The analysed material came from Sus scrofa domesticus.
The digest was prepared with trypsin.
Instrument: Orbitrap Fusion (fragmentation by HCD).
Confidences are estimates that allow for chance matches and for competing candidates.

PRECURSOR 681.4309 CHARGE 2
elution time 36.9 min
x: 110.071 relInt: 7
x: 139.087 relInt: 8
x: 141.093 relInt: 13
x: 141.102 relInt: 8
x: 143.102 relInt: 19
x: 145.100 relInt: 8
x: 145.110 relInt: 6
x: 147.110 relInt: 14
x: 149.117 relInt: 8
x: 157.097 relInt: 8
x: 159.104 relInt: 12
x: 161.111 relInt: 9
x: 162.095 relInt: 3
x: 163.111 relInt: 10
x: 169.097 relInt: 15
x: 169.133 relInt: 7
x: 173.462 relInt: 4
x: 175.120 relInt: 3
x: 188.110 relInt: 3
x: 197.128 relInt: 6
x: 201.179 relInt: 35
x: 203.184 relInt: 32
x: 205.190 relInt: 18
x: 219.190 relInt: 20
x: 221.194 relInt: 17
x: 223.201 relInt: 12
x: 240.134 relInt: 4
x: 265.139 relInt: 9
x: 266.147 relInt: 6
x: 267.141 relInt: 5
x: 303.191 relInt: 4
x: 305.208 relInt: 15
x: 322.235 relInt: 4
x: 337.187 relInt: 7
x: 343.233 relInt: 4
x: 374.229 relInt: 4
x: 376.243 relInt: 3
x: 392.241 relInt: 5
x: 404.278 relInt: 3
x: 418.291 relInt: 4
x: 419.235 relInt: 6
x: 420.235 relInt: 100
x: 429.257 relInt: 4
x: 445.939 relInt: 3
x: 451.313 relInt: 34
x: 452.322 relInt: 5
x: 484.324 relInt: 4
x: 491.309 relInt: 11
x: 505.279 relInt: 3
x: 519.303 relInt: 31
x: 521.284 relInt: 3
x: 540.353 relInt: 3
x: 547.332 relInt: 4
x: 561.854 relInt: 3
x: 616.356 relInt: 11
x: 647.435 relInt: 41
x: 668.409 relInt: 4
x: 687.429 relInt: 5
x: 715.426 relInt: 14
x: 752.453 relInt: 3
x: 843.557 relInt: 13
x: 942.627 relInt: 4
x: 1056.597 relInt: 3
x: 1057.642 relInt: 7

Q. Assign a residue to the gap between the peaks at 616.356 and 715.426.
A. The spacing of 99.070 matches valine (V), whose residue mass is 99.068.

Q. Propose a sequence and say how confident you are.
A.
- (itraq8)-DVPVPVK(itraq8)	90%

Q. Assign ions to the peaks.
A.
305.208	cleaved tag
392.241	a1+
420.235	b1+
451.313	y1+
491.309	a2+
519.303	b2+
616.356	b3+
647.435	y3+
687.429	a4+
715.426	b4+
843.557	y5+
942.627	y6+

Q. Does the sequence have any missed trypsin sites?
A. Zero.

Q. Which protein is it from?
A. Myosin light chain 6B (MYL6B, A0A8D0SAV9), residues 6 to 12; the same sequence is also encoded elsewhere (other genes: 1).